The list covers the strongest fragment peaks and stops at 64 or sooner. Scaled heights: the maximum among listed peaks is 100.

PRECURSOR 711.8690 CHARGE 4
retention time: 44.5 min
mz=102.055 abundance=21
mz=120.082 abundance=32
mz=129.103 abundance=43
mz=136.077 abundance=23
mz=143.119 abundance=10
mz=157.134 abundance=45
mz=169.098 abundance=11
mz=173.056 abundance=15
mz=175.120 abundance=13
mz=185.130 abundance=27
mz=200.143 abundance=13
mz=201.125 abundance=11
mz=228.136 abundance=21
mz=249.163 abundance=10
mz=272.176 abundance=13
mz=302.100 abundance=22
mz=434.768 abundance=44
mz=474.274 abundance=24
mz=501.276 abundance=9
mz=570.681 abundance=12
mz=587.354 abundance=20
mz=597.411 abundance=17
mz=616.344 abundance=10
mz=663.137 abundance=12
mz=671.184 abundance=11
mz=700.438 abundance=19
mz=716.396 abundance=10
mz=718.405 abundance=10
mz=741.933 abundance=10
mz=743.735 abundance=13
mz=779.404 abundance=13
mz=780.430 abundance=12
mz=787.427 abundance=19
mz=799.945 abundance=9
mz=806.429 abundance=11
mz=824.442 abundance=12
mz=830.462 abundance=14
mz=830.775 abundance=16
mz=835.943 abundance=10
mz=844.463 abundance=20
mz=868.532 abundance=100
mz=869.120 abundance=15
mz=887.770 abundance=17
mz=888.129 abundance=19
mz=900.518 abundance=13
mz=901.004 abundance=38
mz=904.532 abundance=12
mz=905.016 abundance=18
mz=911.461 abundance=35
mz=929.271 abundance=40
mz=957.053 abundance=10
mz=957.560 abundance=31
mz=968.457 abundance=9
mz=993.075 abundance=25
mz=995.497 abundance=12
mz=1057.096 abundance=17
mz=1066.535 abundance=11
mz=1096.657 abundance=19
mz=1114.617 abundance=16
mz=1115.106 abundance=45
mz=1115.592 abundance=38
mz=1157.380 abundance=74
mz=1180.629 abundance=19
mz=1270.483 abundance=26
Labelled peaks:
| m/z | ion |
|---|---|
| 102.055 | Imm-E |
| 136.077 | Imm-Y |
| 157.134 | a2+ |
| 175.120 | y1+ |
| 185.130 | b2+ |
| 474.274 | y4+ |
| 718.405 | y6+ |
| 900.518 | y15++ |
| 957.053 | y16++ |
| 995.497 | y8+ |
| 1057.096 | y18++ |
| 1066.535 | y9+ |
| 1114.617 | y19++ |
First choice: IAGDEMDEAIIQHVKKAYNLMIGER (90%)
Mass error: +5.6 ppm | Protein match: Cell shape-determining protein MreB (mreB, A0A1M6FJQ7) | Position in protein: 182-206

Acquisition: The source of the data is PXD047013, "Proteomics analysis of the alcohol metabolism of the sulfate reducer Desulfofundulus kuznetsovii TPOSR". The sample material stems from Desulfofundulus sp. TPOSR. Sample details: strain: TPOSR (DSM 110707); genome: GCF_011393055.1; material: cells; treatment: lactate (20 mM) as electron donor; time: mid-exponential phase. Proteolysis was carried out with trypsin. Note that the data were acquired on Orbitrap Exploris 480 with HCD fragmentation.